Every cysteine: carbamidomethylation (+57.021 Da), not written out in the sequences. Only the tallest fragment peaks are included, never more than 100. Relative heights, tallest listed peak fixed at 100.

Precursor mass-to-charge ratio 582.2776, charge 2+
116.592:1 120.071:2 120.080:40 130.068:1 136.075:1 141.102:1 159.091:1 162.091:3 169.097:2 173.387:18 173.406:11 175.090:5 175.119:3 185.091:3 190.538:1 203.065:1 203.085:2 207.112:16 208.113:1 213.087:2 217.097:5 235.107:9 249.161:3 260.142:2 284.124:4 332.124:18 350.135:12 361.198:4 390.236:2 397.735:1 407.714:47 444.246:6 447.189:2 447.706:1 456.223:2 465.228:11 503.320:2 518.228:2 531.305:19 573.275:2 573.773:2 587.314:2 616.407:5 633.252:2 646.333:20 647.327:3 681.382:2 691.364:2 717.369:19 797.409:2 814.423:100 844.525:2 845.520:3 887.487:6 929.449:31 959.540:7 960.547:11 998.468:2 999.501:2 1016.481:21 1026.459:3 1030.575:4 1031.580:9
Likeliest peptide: FSDPAN[+0.9840]GLWR
Reliability: very strong
PTMs: deamidation on N6; Monoisotopic mass: 1162.5407 Da; Precursor error: -0.1 ppm; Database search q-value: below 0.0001; Taxon: Ferrimicrobium acidiphilum; Residues the ladder does not order: G7-L8
Interpreted peaks:
immonium F 120.08
PA-28 internal 141.10
immonium W 159.09
PA internal 169.10
y1 175.12
DP-28 internal 185.09
SD internal 203.07
a2 207.11
DP internal 213.09
b2-18 217.10
b2 235.11
DPA internal 284.12
b3-18 332.12
b3 350.14
y2 361.20
y7^2+ 407.71
b4 447.19
y8-18^2+ 456.22
y8^2+ 465.23
b5 518.23
y4 531.31
precursor-18^2+ 573.28
precursor-18^2+ isotope 573.77
b6 633.25
y5 646.33
y6 717.37
y7 814.42
y8 929.45
y9-18 998.47
y9 1016.48

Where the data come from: The sample comes from Ferrimicrobium acidiphilum DSM 19497. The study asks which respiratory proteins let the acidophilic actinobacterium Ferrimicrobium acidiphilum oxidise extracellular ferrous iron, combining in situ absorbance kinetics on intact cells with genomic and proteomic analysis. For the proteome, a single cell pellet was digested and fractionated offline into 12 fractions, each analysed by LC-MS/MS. Sample details: run type: fraction series; strain: DSM 19497; material: cells; fraction: basic reverse phase fraction 09. The protein sample was treated with trypsin for digestion. Precursors were fragmented using HCD; instrument: Orbitrap Fusion.